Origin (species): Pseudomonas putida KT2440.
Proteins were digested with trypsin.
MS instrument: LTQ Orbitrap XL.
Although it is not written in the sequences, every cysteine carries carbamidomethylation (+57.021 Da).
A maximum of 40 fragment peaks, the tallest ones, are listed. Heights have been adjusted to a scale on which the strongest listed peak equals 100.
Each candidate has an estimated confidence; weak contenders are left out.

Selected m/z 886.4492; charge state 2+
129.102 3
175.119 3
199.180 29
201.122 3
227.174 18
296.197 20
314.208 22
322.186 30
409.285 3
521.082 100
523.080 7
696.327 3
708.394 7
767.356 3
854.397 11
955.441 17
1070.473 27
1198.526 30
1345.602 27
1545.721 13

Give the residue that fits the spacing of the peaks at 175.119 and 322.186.
The two peaks differ by 147.067; this matches phenylalanine (F), residue mass 147.068.

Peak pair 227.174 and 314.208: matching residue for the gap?
The spacing comes out at 87.034. That corresponds to serine (S), residue mass 87.032.

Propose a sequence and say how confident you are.
LISLFQDTSATTGDFR
Assignment confidence: confident, 99%

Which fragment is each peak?
1198.526 -> y11; 322.186 -> y2; 199.180 -> a2; 1345.602 -> y12; 1070.473 -> y10; 314.208 -> b3; 296.197 -> b3-H2O; 227.174 -> b2; 955.441 -> y9; 1545.721 -> y14; 854.397 -> y8; 767.356 -> y7; 201.122 -> internal IS; 696.327 -> y6; 175.119 -> y1; 409.285 -> b4-H2O

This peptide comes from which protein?
aminodeoxychorismate synthase (pabB, Q88KG1), residues 155 to 170.

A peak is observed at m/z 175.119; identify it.
Peak at m/z 175.119, assigned y1: the last residue (R), charge 1+.